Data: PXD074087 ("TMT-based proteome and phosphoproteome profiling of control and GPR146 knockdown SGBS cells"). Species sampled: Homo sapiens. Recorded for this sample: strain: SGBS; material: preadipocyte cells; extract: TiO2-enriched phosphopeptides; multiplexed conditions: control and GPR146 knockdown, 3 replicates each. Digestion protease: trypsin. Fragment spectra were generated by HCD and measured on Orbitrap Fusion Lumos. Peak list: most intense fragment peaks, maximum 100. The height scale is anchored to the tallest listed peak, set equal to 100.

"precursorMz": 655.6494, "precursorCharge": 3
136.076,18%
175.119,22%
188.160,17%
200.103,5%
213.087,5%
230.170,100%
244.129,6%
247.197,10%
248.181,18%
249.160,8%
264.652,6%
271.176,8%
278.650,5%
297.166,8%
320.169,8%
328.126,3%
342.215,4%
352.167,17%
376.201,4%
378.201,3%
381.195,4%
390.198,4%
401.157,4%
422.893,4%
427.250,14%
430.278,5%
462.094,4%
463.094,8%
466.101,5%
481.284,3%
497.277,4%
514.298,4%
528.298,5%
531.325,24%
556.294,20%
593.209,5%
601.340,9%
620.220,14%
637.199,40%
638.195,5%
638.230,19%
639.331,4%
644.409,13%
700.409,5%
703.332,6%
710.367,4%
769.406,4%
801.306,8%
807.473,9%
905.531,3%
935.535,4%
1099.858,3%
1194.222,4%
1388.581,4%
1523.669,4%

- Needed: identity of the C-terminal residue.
  Arginine (R).

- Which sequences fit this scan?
  * [TMT6plex]-AS[Phospho]GEM[Oxidation]ASAQYITAALR, 99%

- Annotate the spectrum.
  175.119 y1; 430.278 y4; 531.325 y5; 644.409 y6; 807.473 y7; 935.535 y8; 801.306 b5; 271.176 y2-NH3; 342.215 y3-NH3; 514.298 y5-NH3; 427.250 b3-H3PO4; 556.294 b4-H3PO4; 703.332 b5-H3PO4; 244.129 int TAA; 378.201 int YIT; 136.076 Imm-Y; 230.170 cleaved tag